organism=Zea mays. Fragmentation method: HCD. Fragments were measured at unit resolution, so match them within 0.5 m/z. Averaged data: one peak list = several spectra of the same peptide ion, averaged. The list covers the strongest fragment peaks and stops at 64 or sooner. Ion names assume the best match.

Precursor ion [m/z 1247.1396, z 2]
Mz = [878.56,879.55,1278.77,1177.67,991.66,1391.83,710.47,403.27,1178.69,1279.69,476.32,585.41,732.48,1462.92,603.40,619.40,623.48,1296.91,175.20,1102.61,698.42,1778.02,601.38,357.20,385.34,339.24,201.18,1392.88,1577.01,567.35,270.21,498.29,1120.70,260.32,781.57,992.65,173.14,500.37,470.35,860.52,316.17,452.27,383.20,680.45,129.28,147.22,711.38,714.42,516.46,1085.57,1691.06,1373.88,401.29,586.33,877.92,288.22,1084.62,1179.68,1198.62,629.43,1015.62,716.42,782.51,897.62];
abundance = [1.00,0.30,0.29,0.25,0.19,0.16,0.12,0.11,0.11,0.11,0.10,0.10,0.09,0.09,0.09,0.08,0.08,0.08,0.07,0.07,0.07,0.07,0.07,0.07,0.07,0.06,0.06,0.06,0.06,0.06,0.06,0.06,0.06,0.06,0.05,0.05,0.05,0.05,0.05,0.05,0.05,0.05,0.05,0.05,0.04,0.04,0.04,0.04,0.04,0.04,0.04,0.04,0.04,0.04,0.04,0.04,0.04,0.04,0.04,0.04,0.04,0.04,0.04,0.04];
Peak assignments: 129.28 [y1-H2O] | 147.22 [y1] | 173.14 [a2] | 201.18 [b2] | 270.21 [b3-H2O] | 288.22 [b3] | 357.20 [b4-H2O] | 470.35 [b5-H2O] | 476.32 [y4] | 585.41 [b6-H2O] | 603.40 [b6] | 623.48 [y5] | 698.42 [b7-H2O] | 710.47 [y6] | 711.38 [y6+i] | 716.42 [b7] | 781.57 [y7] | 860.52 [y8-H2O] | 878.56 [y8] | 879.55 [y8+i] | 991.66 [y9] | 992.65 [y9+i] | 1084.62 [b11-H2O] | 1085.57 [b11-NH3] | 1102.61 [b11] | 1120.70 [y10] | 1177.67 [y11] | 1178.69 [y11+i] | 1198.62 [b12-NH3] | 1278.77 [y12] | 1279.69 [y12+i] | 1391.83 [y13] | 1392.88 [y13+i] | 1462.92 [y14] | 1577.01 [y15] | 1691.06 [y16] | 1778.02 [y17]
Leading candidate: SLSSLDLSNNALTGEIPASFSELK [0.99]
Chemical formula: C108H177N27O40; Share of listed intensity explained: 74%; Bond coverage: 18 of 23; Residues the ladder does not order: S1-L2, S4-D6, S21-L23